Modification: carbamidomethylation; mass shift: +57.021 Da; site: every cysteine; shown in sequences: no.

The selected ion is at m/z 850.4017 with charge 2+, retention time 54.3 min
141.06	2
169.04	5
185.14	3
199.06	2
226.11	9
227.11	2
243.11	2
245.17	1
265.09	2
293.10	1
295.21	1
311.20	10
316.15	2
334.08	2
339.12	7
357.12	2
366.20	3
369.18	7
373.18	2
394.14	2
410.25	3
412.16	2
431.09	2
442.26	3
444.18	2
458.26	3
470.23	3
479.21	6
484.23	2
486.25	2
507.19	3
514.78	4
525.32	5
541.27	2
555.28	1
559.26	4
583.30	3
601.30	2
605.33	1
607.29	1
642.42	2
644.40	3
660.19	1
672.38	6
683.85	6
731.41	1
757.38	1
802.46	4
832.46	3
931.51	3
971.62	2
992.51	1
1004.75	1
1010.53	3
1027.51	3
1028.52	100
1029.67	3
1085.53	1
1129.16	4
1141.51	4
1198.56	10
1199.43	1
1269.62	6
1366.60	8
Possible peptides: {"ADFPAGIPECGTDALR[Label:13C(6)15N(4)]": "secure"}
PTMs: a heavy SILAC label on R16 | Calculated monoisotopic mass: 1698.7911 Da | Error: -1.3 ppm | Intensity explained: 63% | Bonds covered: 10 of 15 | From protein: Valine--tRNA ligase (VARS1, P26640) | Organism: Homo sapiens | Neutral mass: 1698.789 Da
Explained peaks:
- 185.14: y1
- 369.18: y3
- 642.42: y6
- 802.46: y7
- 931.51: y8
- 1028.52: y9
- 514.78: y9(2+)
- 1141.51: y10
- 1198.56: y11
- 1269.62: y12
- 1366.60: y13
- 683.85: y13(2+)
- 559.26: b6
- 672.38: b7
- 1010.53: y9-18
- 169.04: b2-18
- 316.15: b3-18
- 541.27: b6-18
- 644.40: a7
- 1029.67: y9 M+1
- 1199.43: y11 M+1

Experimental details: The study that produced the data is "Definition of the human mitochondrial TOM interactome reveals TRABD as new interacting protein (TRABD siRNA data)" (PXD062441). The sample derives from Homo sapiens. The study maps the human mitochondrial TOM complex interactome and identifies TRABD as a new interactor. In this dataset, HEK293 cells were treated with TRABD siRNA or non-targeting siRNA, SILAC labelled, and lysates were mixed to measure the effect of TRABD knockdown on the cellular proteome, in four biological replicates with a label switch. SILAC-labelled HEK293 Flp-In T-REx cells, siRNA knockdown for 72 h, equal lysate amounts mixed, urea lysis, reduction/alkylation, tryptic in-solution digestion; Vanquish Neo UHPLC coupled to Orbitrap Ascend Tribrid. The sample: strain: HEK293 Flp-In T-REx; material: whole cell lysate; medium: SILAC DMEM high glucose with 10% dialyzed FBS; time: 72 h after siRNA transfection; silac mix: TRABD siRNA versus non-targeting siRNA. Digestion was done with trypsin. Instrument = Orbitrap Ascend; fragmentation = HCD. Fragment tolerance: 0.5 m/z.